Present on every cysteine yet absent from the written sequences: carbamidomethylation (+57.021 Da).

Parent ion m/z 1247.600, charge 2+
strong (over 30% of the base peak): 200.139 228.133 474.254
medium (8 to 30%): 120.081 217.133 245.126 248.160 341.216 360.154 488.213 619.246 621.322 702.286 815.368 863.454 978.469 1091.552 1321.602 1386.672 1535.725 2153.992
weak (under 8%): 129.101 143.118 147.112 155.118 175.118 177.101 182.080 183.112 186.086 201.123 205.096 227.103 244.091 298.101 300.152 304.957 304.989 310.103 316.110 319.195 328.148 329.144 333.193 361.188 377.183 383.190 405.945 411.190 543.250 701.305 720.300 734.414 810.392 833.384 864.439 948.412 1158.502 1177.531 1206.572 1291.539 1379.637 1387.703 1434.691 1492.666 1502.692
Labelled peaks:
y1 +K	147.112
y2 +T	248.160
y4 +PE	474.254
y5 +F	621.322
y6 +I	734.414
y7 +E	863.454
y8 +N[+0.9840]	978.469
y9 +L	1091.552
y10 +D	1206.572
y11 +D	1321.602
y12 +I	1434.691
y13 +T	1535.725
y18	2153.992
b2 +NI	228.133
b3 +I	341.216
y1-H2O	129.101
a2	200.139
PF-CO internal	217.133
PE internal	227.103
DQ internal	244.091
PF internal	245.126
PET internal	328.148
PFD internal	360.154
PFDQ internal	488.213
PFDQM internal	619.246
PFDQMT internal	720.300
imm. F	120.081
Leading candidate: NIIPFDQMTIDDLN[+0.9840]EIFPETK (0.98)
Mods: deamidation on N14 | Molecular formula: C112H172N24O38S | Calculated monoisotopic mass: 2493.1985 Da | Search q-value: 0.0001 | From protein: ATP synthase peripheral stalk subunit d, mitochondrial (Atp5pd, Q9DCX2) | Species: Mus musculus | Precursor neutral mass: 2493.185 Da | Residues whose order the peaks leave open: N1-I2, P4-M8, P18-E19

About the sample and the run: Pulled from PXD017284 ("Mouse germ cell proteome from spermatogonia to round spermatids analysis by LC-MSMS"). Sample source (organism): Mus musculus. Proteomic profiling of mouse male germ cells isolated at nine sub-stages of spermatogenesis, from spermatogonia through meiosis to round spermatids. Each sample's peptides were split into five high-pH fractions and each fraction was analysed three times. Experimental condition: material: male germ cells; fraction: fraction 1. Digestion of the proteins employed trypsin. For these measurements the instrument was Q Exactive HF and fragmentation was done by HCD.